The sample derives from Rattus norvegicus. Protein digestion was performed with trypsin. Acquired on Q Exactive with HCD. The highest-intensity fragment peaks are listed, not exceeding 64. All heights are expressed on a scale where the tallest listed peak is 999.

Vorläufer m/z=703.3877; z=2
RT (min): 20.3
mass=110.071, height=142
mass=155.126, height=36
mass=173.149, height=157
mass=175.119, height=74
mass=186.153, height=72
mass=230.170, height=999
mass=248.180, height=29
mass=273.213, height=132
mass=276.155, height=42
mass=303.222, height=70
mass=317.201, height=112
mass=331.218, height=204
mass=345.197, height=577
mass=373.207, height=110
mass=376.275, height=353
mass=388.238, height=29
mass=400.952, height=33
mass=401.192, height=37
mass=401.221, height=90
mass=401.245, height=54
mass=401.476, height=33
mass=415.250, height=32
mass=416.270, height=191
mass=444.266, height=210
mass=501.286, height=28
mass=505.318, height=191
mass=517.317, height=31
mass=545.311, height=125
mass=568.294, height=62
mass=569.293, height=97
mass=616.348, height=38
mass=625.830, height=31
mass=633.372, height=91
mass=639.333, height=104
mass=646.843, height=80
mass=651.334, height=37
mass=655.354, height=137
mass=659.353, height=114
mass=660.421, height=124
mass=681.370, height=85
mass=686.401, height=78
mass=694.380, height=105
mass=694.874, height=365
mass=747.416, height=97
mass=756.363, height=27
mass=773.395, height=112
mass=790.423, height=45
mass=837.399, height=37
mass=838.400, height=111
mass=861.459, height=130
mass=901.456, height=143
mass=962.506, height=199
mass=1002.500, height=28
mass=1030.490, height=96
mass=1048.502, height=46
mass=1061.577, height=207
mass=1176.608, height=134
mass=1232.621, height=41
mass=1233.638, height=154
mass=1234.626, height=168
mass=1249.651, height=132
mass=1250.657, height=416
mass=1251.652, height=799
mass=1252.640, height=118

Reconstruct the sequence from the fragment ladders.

The uncharged mass of the precursor at m/z 703.3877 (2+) is 1404.761 Da.

y ladder from the C-terminus, baseline water + proton = 19.018:
y1 376.275: +357.257 = K(+229.16)
y2 505.318: +129.043 = E
y3 633.372: +128.054 = Q
y4 747.416: +114.044 = N
y5 861.459: +114.043 = N
y6 962.506: +101.047 = T
y7 1061.577: +99.071 = V
Interval from the last y ion to the full peptide (MH+): 344.19 = D with the terminal +229.16

b-ion series, N-terminus onward, starting at 1.007 (a proton):
b1 345.197: +344.190 = D with the terminal +229.16
b2 444.266: +99.069 = V
b3 545.311: +101.045 = T
b4 659.353: +114.042 = N
b5 773.395: +114.042 = N
b6 901.456: +128.061 = Q
b7 1030.490: +129.034 = E
Difference between MH+ less water and the last b ion: 357.27 = K(+229.16)

Calculated mass 1404.761 Da; matched peptide [TMT6plex]-DVTNNQEK[TMT6plex].

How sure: secure
What each peak is: 376.275 = y1 | 505.318 = y2 | 633.372 = y3 | 747.416 = y4 | 861.459 = y5 | 962.506 = y6 | 1061.577 = y7 | 345.197 = b1 | 444.266 = b2 | 545.311 = b3 | 659.353 = b4 | 773.395 = b5 | 901.456 = b6 | 1030.490 = b7 | 616.348 = y3-NH3 | 756.363 = b5-NH3 | 317.201 = a1 | 416.270 = a2 | 517.317 = a3 | 1002.500 = a7 | 694.380 = prec-H2O++ | 694.874 = prec-NH3++ | 230.170 = tag ion